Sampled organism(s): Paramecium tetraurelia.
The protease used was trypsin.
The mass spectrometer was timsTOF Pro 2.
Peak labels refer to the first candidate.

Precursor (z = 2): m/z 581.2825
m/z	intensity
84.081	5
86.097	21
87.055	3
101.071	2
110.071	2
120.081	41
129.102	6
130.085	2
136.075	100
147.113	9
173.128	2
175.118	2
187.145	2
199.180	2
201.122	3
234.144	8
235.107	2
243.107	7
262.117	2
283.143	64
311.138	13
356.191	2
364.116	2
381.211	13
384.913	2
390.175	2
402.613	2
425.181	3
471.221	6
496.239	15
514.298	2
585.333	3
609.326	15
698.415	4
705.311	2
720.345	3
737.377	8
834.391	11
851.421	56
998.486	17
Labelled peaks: 147.113 [y1 +K], 234.144 [y2 +S], 381.211 [y3 +F], 496.239 [y4 +D], 609.326 [y5 +L], 737.377 [y6 +Q], 851.421 [y7 +N], 998.486 [y8 +F], 311.138 [b2 +YF], 425.181 [b3 +N], 129.102 [y1-H2O], 130.085 [y1-NH3], 720.345 [y6-NH3], 834.391 [y7-NH3], 283.143 [a2], 235.107 [FS internal], 243.107 [NQ internal], 262.117 [FN internal], 356.191 [NQL internal], 390.175 [FNQ internal], 471.221 [NQLD internal], 84.081 [immonium K-NH3], 86.097 [immonium L/I], 87.055 [immonium N], 101.071 [immonium Q], 120.081 [immonium F], 136.075 [immonium Y]
Proposed peptides:
1. YFNQLDFSK (almost certain)
Elemental formula: C55H76N12O16; Calculated monoisotopic mass: 1160.5502 Da; Matched intensity: 93%; Cleavages seen: 8 of 8; Observed mass: 1160.550 Da